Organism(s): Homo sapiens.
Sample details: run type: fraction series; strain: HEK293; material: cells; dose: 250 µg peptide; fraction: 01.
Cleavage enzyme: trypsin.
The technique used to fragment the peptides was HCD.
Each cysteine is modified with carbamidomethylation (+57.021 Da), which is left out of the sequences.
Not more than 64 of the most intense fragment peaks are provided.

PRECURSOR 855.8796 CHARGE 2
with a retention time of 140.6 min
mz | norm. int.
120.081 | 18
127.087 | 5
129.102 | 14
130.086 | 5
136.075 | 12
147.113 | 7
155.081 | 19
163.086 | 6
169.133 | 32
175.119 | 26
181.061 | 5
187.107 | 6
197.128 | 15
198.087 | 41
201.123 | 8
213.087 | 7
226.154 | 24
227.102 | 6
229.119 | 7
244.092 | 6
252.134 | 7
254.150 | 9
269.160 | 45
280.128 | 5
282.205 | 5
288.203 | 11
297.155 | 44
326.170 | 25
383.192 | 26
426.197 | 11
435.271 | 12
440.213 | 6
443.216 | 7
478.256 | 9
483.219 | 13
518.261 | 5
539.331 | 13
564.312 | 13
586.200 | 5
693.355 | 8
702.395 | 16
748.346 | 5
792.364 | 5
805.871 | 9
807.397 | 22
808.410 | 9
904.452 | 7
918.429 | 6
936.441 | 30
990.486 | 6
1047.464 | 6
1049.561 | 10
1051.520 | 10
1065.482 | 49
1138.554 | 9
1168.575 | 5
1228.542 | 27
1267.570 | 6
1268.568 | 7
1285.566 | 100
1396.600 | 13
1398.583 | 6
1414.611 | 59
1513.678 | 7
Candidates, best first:
#1 (carb)-GPVEGYEENEEFLR [very high]
Modified residues: carbamylation on the N-terminus
Precursor mass error: -5.1 ppm
Share of listed intensity explained: 72%
Bond coverage: 13 of 13
From protein: Multifunctional methyltransferase subunit TRM112-like protein (TRMT112, Q9UI30)
Residues: 69-82
Species: Homo sapiens
Fragment ions: imm F 120.081, imm Y 136.075, internal PV-CO 169.133, y1 175.119, internal PV 197.128, b2 198.087, internal VE-CO 201.123, internal VE 229.119, internal EN 244.092, a3 269.160, y2 288.203, b3 297.155, internal PVE 326.170, internal PVEG 383.192, b4 426.197, y3 435.271, b5 483.219, y4 564.312, y5 693.355, y13^2+ 805.871, y6 807.397, y7-H2O 918.429, y7 936.441, y8-H2O 1047.464, y8 1065.482, y9 1228.542, y10 1285.566, y11-H2O 1396.600, y11 1414.611, y12 1513.678